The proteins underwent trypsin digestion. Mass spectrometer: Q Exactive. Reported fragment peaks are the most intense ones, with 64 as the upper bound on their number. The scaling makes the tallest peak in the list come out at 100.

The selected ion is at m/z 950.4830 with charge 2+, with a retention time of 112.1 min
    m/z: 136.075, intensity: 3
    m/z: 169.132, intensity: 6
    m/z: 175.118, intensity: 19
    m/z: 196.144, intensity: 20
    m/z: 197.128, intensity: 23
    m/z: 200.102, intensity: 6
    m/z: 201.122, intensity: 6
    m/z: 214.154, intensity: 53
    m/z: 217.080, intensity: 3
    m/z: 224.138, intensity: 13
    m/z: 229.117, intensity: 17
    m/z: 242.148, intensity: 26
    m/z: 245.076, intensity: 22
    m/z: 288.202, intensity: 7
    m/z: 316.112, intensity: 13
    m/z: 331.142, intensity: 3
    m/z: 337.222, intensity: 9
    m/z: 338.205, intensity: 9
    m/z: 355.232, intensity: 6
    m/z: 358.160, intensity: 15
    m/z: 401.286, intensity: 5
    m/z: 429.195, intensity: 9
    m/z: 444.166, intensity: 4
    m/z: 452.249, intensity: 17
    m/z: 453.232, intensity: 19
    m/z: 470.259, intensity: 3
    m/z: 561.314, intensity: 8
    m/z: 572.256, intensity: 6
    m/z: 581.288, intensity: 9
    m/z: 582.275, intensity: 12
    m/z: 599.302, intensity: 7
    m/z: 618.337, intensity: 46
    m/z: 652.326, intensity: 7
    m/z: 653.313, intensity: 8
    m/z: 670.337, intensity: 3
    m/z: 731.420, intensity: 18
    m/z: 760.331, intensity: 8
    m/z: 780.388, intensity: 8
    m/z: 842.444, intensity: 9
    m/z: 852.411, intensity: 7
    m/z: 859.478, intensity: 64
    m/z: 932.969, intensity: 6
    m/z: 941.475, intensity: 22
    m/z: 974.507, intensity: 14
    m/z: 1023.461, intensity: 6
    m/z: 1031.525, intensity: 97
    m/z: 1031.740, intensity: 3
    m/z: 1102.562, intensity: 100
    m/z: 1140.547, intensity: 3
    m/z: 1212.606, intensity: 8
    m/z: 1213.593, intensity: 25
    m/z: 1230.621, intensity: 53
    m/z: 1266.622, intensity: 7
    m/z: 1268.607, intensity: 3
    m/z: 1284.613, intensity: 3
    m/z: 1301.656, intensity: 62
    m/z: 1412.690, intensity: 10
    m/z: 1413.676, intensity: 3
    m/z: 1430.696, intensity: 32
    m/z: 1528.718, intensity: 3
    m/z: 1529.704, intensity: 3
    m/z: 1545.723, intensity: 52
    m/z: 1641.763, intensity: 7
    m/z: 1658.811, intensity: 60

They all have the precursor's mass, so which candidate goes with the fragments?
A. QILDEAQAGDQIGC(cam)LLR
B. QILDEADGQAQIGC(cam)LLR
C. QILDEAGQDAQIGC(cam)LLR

QILDEAQAGDQIGC(cam)LLR, candidate A.

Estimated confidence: secure, 99%
Annotated peaks: 1102.562 is y_10, 1031.525 is y_9, 859.478 is y_7, 1301.656 is y_12, 1658.811 is y_15, 214.154 is a_2, 1230.621 is y_11, 1545.723 is y_14, 618.337 is y_5, 1430.696 is y_13, 242.148 is b_2, 1213.593 is y_11-NH3, 245.076 is internal-DE, 941.475 is prec-H2O(2+), 175.118 is y_1, 453.232 is b_4-NH3, 731.420 is y_6, 229.117 is internal-LD, 452.249 is b_4-H2O, 358.160 is internal-LDE, 974.507 is y_8, 316.112 is internal-DEA, 224.138 is b_2-H2O, 582.275 is b_5-NH3, 1412.690 is y_13-H2O, 338.205 is b_3-NH3, 581.288 is b_5-H2O, 429.195 is internal-LDEA, 337.222 is b_3-H2O, 842.444 is y_7-NH3, 1212.606 is y_11-H2O, 561.314 is y_4, 653.313 is b_6-NH3, 780.388 is b_7-H2O, 599.302 is b_5, 288.202 is y_2, 652.326 is b_6-H2O, 852.411 is b_8-NH3, 201.122 is internal-LD-CO, 1023.461 is b_10-H2O, 200.102 is internal-AQ, 355.232 is b_3, 401.286 is y_3, 470.259 is b_4, 1413.676 is y_13-NH3, 331.142 is internal-IGC(cam), 670.337 is b_6, 217.080 is internal-DE-CO